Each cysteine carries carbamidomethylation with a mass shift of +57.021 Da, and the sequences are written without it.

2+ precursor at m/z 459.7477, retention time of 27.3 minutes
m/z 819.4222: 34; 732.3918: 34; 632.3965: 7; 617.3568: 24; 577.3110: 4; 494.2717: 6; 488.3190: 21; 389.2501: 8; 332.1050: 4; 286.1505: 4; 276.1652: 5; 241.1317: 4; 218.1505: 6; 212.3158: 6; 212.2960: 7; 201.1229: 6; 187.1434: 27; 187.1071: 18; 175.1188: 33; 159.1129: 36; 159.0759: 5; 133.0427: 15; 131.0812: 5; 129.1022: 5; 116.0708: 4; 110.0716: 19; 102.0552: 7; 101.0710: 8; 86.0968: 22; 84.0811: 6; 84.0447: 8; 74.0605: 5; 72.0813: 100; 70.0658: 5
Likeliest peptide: VSDEVITR
Estimated probability: 0.99
Calculated monoisotopic mass: 917.4818 Da
Mass error: -1.0 ppm
From protein: Methionine adenosyltransferase (metK, A0ACD4BAM5)
Residues: 333-340
Neutral mass: 917.481 Da
Order not fixed by the main ion series: none
Peak identities: 72.0813 -> immonium V | 74.0605 -> immonium T | 84.0447 -> immonium E-H2O | 86.0968 -> immonium L/I | 102.0552 -> immonium E | 159.1129 -> a2 | 175.1188 -> y1 | 187.1071 -> b2 | 276.1652 -> y2 | 389.2501 -> y3 | 488.3190 -> y4 | 617.3568 -> y5 | 732.3918 -> y6 | 819.4222 -> y7

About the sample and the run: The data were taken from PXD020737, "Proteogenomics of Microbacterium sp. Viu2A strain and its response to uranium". The origin of the sample is Microbacterium sp. Recorded for this sample: strain: Viu2A. Peptides were produced with trypsin as the protease. Instrument: Q Exactive HF.